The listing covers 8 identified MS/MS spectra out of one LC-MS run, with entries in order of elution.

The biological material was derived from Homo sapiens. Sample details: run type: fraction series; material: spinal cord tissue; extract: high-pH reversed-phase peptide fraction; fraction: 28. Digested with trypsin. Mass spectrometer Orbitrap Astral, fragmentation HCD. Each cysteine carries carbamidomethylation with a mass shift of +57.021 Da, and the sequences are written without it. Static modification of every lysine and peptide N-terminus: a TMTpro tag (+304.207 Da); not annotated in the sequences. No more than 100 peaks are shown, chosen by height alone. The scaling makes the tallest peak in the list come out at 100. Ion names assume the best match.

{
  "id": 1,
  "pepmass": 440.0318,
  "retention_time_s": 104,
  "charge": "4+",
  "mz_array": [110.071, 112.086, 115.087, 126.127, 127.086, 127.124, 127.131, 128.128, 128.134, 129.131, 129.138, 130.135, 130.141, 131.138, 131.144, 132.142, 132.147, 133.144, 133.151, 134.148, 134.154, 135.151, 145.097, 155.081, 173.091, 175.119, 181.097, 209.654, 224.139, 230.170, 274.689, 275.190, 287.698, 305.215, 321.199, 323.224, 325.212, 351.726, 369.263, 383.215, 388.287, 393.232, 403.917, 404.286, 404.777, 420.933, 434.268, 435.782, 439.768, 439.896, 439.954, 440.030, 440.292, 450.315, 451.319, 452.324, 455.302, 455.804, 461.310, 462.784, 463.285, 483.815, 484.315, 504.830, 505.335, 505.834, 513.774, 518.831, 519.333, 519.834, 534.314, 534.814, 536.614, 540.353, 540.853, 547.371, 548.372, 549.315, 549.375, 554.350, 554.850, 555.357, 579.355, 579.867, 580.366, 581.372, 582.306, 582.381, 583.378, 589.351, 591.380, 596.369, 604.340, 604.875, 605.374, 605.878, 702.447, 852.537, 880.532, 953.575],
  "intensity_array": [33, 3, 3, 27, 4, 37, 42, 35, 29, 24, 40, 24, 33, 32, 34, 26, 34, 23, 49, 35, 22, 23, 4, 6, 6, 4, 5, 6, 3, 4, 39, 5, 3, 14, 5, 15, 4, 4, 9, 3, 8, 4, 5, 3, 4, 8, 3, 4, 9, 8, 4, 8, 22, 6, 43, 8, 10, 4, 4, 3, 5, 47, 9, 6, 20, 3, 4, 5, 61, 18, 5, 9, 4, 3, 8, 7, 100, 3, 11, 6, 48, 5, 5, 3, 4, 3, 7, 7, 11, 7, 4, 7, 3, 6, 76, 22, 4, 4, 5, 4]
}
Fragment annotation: 451.319 -> y1 | 548.372 -> y2 | 274.689 -> y2²⁺ | 325.212 -> y3²⁺ | 369.263 -> b1²⁺ | 404.777 -> b2²⁺ | 455.302 -> b3²⁺ | 483.815 -> b4²⁺ | 519.333 -> b5²⁺ | 554.850 -> b6²⁺ | 605.374 -> b7²⁺ | 702.447 -> y4-H2O | 351.726 -> y4-H2O²⁺ | 596.369 -> b7-H2O²⁺ | 435.782 -> prec-NH3⁴⁺ | 440.030 -> prec⁴⁺ | 145.097 -> internal-AT-CO | 155.081 -> internal-AT-H2O | 173.091 -> internal-AT | 305.215 -> intact tag | 126.127 -> reporter ion | 127.124 -> reporter ion | 127.131 -> reporter ion | 128.128 -> reporter ion | 128.134 -> reporter ion | 129.131 -> reporter ion | 129.138 -> reporter ion | 130.135 -> reporter ion | 130.141 -> reporter ion | 131.138 -> reporter ion | 131.144 -> reporter ion | 132.142 -> reporter ion | 132.147 -> reporter ion | 133.144 -> reporter ion | 133.151 -> reporter ion | 134.148 -> reporter ion | 134.154 -> reporter ion | 135.151 -> reporter ion | 275.190 -> y2²⁺ 13C | 452.324 -> y1 13C | 455.804 -> b3²⁺ 13C | 484.315 -> b4²⁺ 13C | 519.834 -> b5²⁺ 13C | 549.375 -> y2 13C | 605.878 -> b7²⁺ 13C
What it could be: {"KATGAATPK": 0.99}
PTMs: only the fixed ones; Precursor neutral mass: 1756.098 Da

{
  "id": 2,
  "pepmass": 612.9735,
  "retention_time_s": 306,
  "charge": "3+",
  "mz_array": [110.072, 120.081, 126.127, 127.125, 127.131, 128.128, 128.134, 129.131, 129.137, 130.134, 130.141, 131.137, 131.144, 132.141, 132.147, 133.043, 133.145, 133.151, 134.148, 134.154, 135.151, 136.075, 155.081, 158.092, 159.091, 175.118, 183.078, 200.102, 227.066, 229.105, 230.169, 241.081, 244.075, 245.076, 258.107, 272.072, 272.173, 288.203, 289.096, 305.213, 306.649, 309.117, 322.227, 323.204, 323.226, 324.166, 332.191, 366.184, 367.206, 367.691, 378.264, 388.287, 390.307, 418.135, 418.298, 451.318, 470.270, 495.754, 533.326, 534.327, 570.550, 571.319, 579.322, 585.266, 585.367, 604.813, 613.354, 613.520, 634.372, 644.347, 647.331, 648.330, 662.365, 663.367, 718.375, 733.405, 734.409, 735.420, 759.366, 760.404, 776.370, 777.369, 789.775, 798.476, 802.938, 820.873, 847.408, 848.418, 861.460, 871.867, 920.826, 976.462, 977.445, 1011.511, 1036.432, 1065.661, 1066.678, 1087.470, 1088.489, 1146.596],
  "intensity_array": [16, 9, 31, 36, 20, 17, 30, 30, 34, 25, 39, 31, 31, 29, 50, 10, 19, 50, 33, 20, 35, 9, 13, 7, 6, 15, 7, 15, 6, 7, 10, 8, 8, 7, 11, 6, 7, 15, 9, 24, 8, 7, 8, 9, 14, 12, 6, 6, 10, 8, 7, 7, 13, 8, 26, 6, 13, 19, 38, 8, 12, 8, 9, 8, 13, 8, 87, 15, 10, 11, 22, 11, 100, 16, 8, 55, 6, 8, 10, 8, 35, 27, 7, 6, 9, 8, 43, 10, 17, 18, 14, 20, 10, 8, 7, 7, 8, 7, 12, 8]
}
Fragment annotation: 175.118 -> y1 | 288.203 -> y2 | 647.331 -> y5 | 324.166 -> y5²⁺ | 776.370 -> y6 | 847.408 -> y7 | 976.462 -> y8 | 418.298 -> b1 | 533.326 -> b2 | 662.365 -> b3 | 733.405 -> b4 | 861.460 -> b5 | 158.092 -> y1-NH3 | 470.270 -> y4-NH3 | 1087.470 -> y9-NH3 | 644.347 -> b3-H2O | 390.307 -> a1 | 634.372 -> a3 | 200.102 -> internal-AQ | 227.066 -> internal-DE-H2O | 245.076 -> internal-DE | 258.107 -> internal-QE | 289.096 -> internal-CQ | 418.135 -> internal-ECQ | 133.043 -> C(cam) immonium | 305.213 -> intact tag | 126.127 -> reporter ion | 127.125 -> reporter ion | 127.131 -> reporter ion | 128.128 -> reporter ion | 128.134 -> reporter ion | 129.131 -> reporter ion | 129.137 -> reporter ion | 130.134 -> reporter ion | 130.141 -> reporter ion | 131.137 -> reporter ion | 131.144 -> reporter ion | 132.141 -> reporter ion | 132.147 -> reporter ion | 133.145 -> reporter ion | 133.151 -> reporter ion | 134.148 -> reporter ion | 134.154 -> reporter ion | 135.151 -> reporter ion | 534.327 -> b2 13C | 648.330 -> y5 13C | 663.367 -> b3 13C | 734.409 -> b4 13C | 777.369 -> y6 13C | 848.418 -> y7 13C
What it could be: {"LDEAQEAECQALR": 0.99}
PTMs: only the fixed ones; Precursor neutral mass: 1835.899 Da

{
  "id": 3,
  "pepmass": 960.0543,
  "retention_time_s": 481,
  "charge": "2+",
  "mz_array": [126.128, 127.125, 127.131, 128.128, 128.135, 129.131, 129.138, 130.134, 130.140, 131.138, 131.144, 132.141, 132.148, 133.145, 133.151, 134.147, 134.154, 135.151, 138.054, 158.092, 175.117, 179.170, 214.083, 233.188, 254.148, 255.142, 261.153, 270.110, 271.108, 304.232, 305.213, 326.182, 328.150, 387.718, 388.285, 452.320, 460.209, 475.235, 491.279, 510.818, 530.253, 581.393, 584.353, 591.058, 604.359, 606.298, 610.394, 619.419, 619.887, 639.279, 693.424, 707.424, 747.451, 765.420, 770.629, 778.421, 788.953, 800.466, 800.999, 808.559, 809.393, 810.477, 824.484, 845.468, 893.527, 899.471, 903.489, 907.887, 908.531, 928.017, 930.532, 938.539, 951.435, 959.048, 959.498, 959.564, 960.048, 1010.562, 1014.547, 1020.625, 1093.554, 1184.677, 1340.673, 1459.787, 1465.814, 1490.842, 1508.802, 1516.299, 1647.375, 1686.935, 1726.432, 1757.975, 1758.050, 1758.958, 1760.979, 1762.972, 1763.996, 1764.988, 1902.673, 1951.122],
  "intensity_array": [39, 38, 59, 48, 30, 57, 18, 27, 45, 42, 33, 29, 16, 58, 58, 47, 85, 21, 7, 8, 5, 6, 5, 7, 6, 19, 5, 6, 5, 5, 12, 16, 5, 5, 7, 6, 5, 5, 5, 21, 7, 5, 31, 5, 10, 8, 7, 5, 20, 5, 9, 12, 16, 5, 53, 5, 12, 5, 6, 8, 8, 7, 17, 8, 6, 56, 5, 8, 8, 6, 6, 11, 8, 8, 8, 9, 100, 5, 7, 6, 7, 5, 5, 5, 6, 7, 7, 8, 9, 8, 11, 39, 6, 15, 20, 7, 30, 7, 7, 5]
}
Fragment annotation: 175.117 -> y1 | 899.471 -> y7 | 808.559 -> b2 | 1020.625 -> b4 | 584.353 -> b5²⁺ | 707.424 -> b7²⁺ | 788.953 -> b8²⁺ | 824.484 -> b9²⁺ | 158.092 -> y1-NH3 | 255.142 -> y2-NH3 | 326.182 -> y3-NH3 | 1093.554 -> y9-H2O | 960.048 -> prec²⁺ | 305.213 -> intact tag | 126.128 -> reporter ion | 127.125 -> reporter ion | 127.131 -> reporter ion | 128.128 -> reporter ion | 128.135 -> reporter ion | 129.131 -> reporter ion | 129.138 -> reporter ion | 130.134 -> reporter ion | 130.140 -> reporter ion | 131.138 -> reporter ion | 131.144 -> reporter ion | 132.141 -> reporter ion | 132.148 -> reporter ion | 133.145 -> reporter ion | 133.151 -> reporter ion | 134.147 -> reporter ion | 134.154 -> reporter ion | 135.151 -> reporter ion
What it could be: {"KAPDFVFYAPR": 0.99}
PTMs: only the fixed ones; Precursor neutral mass: 1918.094 Da

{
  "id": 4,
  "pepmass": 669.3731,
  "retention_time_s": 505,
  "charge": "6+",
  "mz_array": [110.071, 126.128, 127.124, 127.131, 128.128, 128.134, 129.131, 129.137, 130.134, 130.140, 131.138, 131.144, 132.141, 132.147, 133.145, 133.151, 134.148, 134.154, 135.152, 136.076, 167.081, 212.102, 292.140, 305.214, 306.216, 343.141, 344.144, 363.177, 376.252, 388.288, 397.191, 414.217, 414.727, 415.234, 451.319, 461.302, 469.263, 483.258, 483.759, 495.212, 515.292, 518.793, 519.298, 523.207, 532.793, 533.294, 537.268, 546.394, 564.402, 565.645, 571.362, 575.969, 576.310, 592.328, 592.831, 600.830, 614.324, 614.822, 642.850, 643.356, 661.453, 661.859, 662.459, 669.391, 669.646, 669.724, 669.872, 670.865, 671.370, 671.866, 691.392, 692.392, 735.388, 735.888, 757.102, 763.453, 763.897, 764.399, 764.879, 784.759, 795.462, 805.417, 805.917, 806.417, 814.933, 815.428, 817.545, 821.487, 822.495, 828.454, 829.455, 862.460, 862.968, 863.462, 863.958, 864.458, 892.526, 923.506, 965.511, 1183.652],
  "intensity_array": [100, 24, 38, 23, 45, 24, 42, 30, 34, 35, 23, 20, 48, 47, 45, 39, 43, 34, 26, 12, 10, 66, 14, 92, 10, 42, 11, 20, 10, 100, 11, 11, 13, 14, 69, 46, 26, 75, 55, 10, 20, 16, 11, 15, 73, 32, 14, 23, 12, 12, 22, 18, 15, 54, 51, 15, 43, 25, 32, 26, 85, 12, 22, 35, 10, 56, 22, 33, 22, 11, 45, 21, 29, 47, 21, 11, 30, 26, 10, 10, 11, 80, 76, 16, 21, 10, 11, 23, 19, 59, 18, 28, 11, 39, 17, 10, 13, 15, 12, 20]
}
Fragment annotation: 451.319 -> y1 | 564.402 -> y2 | 661.453 -> y3 | 821.487 -> y4 | 892.526 -> y5 | 515.292 -> y6²⁺ | 1183.652 -> y8 | 592.328 -> y8²⁺ | 642.850 -> y9²⁺ | 814.933 -> y12²⁺ | 863.462 -> y13²⁺ | 575.969 -> y13³⁺ | 795.462 -> y16³⁺ | 376.252 -> b1 | 691.392 -> b4 | 828.454 -> b5 | 414.727 -> b5²⁺ | 965.511 -> b6 | 483.258 -> b6²⁺ | 532.793 -> b7²⁺ | 614.324 -> b8²⁺ | 735.388 -> b10²⁺ | 763.897 -> b11²⁺ | 546.394 -> y2-H2O | 661.859 -> b9-H2O²⁺ | 805.417 -> b12-H2O²⁺ | 212.102 -> internal-PN | 292.140 -> internal-PGH | 343.141 -> internal-PNM | 363.177 -> internal-PGHA | 523.207 -> internal-PGHAC | 110.071 -> H immonium | 136.076 -> Y immonium | 305.214 -> intact tag | 126.128 -> reporter ion | 127.124 -> reporter ion | 127.131 -> reporter ion | 128.128 -> reporter ion | 128.134 -> reporter ion | 129.131 -> reporter ion | 129.137 -> reporter ion | 130.134 -> reporter ion | 130.140 -> reporter ion | 131.138 -> reporter ion | 131.144 -> reporter ion | 132.141 -> reporter ion | 132.147 -> reporter ion | 133.145 -> reporter ion | 133.151 -> reporter ion | 134.148 -> reporter ion | 134.154 -> reporter ion | 135.152 -> reporter ion | 306.216 -> intact tag 13C | 344.144 -> internal-PNM 13C | 483.759 -> b6²⁺ 13C | 533.294 -> b7²⁺ 13C | 592.831 -> y8²⁺ 13C | 614.822 -> b8²⁺ 13C | 643.356 -> y9²⁺ 13C | 662.459 -> y3 13C | 692.392 -> b4 13C | 735.888 -> b10²⁺ 13C | 764.399 -> b11²⁺ 13C | 805.917 -> b12-H2O²⁺ 13C | 806.417 -> b12-H2O²⁺ 13C2 | 815.428 -> y12²⁺ 13C | 822.495 -> y4 13C | 829.455 -> b5 13C | 863.958 -> y13²⁺ 13C | 864.458 -> y13²⁺ 13C2
What it could be: {"ALSDHHVYLEGTLLKPNMVTPGHACPIK": 0.99}
PTMs: only the fixed ones; Precursor neutral mass: 4010.195 Da

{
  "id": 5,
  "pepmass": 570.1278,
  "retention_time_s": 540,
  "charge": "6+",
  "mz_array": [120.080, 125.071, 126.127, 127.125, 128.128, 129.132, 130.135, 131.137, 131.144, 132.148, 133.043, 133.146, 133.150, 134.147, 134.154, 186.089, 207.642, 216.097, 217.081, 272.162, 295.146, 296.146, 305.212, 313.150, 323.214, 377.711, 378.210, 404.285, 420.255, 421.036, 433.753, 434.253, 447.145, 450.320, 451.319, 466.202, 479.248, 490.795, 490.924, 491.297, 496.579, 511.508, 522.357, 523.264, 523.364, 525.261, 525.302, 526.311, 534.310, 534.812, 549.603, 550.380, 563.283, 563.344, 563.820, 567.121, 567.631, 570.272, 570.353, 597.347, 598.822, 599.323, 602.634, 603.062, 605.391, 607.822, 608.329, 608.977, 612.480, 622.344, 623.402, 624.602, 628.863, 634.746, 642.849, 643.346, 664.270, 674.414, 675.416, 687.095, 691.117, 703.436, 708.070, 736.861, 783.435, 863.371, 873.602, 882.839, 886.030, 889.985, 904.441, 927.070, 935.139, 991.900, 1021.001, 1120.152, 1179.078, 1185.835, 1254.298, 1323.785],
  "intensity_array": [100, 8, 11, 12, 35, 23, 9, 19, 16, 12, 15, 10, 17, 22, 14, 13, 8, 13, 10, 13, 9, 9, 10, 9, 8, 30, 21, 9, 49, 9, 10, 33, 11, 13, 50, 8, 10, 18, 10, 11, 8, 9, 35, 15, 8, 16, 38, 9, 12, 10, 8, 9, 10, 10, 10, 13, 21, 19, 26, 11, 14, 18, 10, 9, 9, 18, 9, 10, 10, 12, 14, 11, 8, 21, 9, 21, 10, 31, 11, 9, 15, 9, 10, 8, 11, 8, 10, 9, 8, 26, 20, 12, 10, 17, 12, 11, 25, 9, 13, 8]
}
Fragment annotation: 451.319 -> y1 | 522.357 -> y2 | 623.402 -> y3 | 783.435 -> y4 | 272.162 -> b2²⁺ | 377.711 -> b5²⁺ | 434.253 -> b6²⁺ | 490.795 -> b7²⁺ | 534.310 -> b8²⁺ | 643.346 -> b10²⁺ | 605.391 -> y3-H2O | 598.822 -> b9-H2O²⁺ | 567.121 -> prec-H2O⁶⁺ | 313.150 -> internal-PNT | 120.080 -> F immonium | 133.043 -> C(cam) immonium | 305.212 -> intact tag | 126.127 -> reporter ion | 127.125 -> reporter ion | 128.128 -> reporter ion | 129.132 -> reporter ion | 130.135 -> reporter ion | 131.137 -> reporter ion | 131.144 -> reporter ion | 132.148 -> reporter ion | 133.146 -> reporter ion | 133.150 -> reporter ion | 134.147 -> reporter ion | 134.154 -> reporter ion | 378.210 -> b5²⁺ 13C | 491.297 -> b7²⁺ 13C | 523.364 -> y2 13C | 534.812 -> b8²⁺ 13C | 599.323 -> b9-H2O²⁺ 13C
What it could be: {"HTGPGILSM(+15.99)ANAGPNTNGSQFFICTAK": 0.90}
PTMs: oxidation on M9; Precursor neutral mass: 3414.723 Da

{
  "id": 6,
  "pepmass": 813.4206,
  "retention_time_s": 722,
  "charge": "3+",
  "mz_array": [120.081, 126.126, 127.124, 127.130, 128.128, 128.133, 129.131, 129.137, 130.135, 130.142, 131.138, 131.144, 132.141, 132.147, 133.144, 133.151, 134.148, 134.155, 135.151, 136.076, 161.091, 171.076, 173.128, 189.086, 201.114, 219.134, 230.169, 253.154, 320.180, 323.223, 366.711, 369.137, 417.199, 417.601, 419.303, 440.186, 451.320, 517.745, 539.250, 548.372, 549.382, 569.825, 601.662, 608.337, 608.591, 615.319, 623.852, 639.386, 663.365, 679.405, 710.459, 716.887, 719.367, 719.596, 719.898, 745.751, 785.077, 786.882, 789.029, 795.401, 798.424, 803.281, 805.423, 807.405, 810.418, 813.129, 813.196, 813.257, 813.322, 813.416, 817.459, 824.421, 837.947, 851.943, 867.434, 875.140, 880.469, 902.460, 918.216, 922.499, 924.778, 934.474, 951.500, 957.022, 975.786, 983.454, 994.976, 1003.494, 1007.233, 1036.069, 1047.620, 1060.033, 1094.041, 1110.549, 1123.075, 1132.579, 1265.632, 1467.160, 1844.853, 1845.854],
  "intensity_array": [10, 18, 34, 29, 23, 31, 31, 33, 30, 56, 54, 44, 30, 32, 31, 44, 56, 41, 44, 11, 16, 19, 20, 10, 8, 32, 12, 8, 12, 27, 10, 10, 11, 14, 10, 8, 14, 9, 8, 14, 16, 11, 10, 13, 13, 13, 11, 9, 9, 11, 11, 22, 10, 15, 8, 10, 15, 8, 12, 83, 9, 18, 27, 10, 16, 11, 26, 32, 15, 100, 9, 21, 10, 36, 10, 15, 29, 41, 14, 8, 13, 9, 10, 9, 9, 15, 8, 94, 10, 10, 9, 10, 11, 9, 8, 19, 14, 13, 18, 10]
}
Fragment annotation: 219.134 -> y2 | 320.180 -> y3 | 805.423 -> b4 | 934.474 -> b5 | 795.401 -> b10²⁺ | 851.943 -> b11²⁺ | 902.460 -> b12²⁺ | 1003.494 -> b14²⁺ | 1060.033 -> b15²⁺ | 1110.549 -> b16²⁺ | 786.882 -> b10-NH3²⁺ | 994.976 -> b14-NH3²⁺ | 807.405 -> prec-H2O³⁺ | 813.416 -> prec³⁺ | 417.199 -> internal-LTSD | 126.126 -> reporter ion | 127.124 -> reporter ion | 127.130 -> reporter ion | 128.128 -> reporter ion | 128.133 -> reporter ion | 129.131 -> reporter ion | 129.137 -> reporter ion | 130.135 -> reporter ion | 130.142 -> reporter ion | 131.138 -> reporter ion | 131.144 -> reporter ion | 132.141 -> reporter ion | 132.147 -> reporter ion | 133.144 -> reporter ion | 133.151 -> reporter ion | 134.148 -> reporter ion | 134.155 -> reporter ion | 135.151 -> reporter ion
What it could be: {"EELEEEQRIELTSDLTSL": 0.99}
PTMs: only the fixed ones; Precursor neutral mass: 2437.240 Da

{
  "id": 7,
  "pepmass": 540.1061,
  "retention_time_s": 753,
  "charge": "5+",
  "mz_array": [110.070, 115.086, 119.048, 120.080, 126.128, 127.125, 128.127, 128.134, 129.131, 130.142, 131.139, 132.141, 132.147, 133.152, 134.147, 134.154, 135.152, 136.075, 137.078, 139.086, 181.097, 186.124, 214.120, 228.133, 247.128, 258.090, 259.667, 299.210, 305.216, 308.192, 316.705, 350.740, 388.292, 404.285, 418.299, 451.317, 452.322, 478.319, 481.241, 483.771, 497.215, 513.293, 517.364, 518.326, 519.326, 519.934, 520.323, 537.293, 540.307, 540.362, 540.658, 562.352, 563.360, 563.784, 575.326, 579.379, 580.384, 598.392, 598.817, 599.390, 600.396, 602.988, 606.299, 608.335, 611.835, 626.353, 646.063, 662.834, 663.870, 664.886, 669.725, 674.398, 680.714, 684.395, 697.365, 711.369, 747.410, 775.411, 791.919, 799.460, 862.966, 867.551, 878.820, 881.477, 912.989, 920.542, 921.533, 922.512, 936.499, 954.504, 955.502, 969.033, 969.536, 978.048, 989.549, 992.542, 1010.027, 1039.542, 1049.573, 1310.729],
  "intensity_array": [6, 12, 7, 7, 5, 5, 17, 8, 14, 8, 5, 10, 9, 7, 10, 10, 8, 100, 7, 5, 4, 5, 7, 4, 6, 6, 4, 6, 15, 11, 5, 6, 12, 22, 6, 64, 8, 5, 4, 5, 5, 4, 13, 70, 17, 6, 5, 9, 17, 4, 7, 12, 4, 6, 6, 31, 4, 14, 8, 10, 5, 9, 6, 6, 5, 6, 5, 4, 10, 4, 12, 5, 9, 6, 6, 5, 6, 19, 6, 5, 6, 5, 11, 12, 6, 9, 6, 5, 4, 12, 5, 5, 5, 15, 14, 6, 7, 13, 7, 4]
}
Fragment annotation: 451.317 -> y1 | 579.379 -> y2 | 611.835 -> y7²⁺ | 404.285 -> b1 | 518.326 -> b2 | 775.411 -> b4 | 978.048 -> b15²⁺ | 562.352 -> y2-NH3 | 1310.729 -> b10-NH3 | 912.989 -> b14-NH3²⁺ | 969.033 -> b15-H2O²⁺ | 747.410 -> a4 | 214.120 -> internal-GGV | 228.133 -> internal-IGG | 258.090 -> internal-PC | 481.241 -> internal-HETL | 110.070 -> H immonium | 120.080 -> F immonium | 136.075 -> Y immonium | 305.216 -> intact tag | 126.128 -> reporter ion | 127.125 -> reporter ion | 128.127 -> reporter ion | 128.134 -> reporter ion | 129.131 -> reporter ion | 130.142 -> reporter ion | 131.139 -> reporter ion | 132.141 -> reporter ion | 132.147 -> reporter ion | 133.152 -> reporter ion | 134.147 -> reporter ion | 134.154 -> reporter ion | 135.152 -> reporter ion | 137.078 -> Y immonium 13C | 452.322 -> y1 13C | 519.326 -> b2 13C | 563.360 -> y2-NH3 13C | 580.384 -> y2 13C | 969.536 -> b15-H2O²⁺ 13C
What it could be: {"VNPCIGGVILFHETLYQK": 0.90}
PTMs: only the fixed ones; Precursor neutral mass: 2695.494 Da

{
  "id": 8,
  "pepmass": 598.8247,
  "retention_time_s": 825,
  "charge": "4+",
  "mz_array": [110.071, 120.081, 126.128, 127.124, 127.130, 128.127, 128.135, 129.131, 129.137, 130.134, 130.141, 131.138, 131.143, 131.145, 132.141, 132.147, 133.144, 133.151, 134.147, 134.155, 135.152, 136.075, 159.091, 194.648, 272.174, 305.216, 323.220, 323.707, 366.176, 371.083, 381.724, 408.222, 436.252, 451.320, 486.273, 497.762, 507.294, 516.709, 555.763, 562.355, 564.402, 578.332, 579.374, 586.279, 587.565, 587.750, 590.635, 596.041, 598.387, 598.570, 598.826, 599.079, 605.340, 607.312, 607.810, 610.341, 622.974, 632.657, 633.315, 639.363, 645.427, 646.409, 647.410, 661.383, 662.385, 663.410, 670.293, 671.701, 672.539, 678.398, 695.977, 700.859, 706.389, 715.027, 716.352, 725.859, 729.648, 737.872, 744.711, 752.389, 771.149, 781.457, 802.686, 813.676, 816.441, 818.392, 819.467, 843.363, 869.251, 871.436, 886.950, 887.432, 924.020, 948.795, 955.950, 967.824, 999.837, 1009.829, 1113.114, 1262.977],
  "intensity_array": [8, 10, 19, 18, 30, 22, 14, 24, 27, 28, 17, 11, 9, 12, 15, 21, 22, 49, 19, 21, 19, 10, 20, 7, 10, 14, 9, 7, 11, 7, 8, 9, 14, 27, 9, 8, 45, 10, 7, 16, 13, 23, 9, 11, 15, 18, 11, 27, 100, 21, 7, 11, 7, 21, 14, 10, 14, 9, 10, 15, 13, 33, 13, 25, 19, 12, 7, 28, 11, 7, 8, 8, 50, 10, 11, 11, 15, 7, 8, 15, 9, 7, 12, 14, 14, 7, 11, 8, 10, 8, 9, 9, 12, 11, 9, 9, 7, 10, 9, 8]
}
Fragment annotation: 451.320 -> y1 | 579.374 -> y2 | 436.252 -> b1 | 507.294 -> b2 | 578.332 -> b3 | 706.389 -> b4 | 819.467 -> b5 | 562.355 -> y2-NH3 | 598.826 -> prec⁴⁺ | 136.075 -> Y immonium | 305.216 -> intact tag | 126.128 -> reporter ion | 127.124 -> reporter ion | 127.130 -> reporter ion | 128.127 -> reporter ion | 128.135 -> reporter ion | 129.131 -> reporter ion | 129.137 -> reporter ion | 130.134 -> reporter ion | 130.141 -> reporter ion | 131.138 -> reporter ion | 131.143 -> reporter ion | 131.145 -> reporter ion | 132.141 -> reporter ion | 132.147 -> reporter ion | 133.144 -> reporter ion | 133.151 -> reporter ion | 134.147 -> reporter ion | 134.155 -> reporter ion | 135.152 -> reporter ion | 599.079 -> prec⁴⁺ 13C
What it could be: {"MAAQIIGNMYSLTDQK": 0.99}
PTMs: only the fixed ones; Precursor neutral mass: 2391.270 Da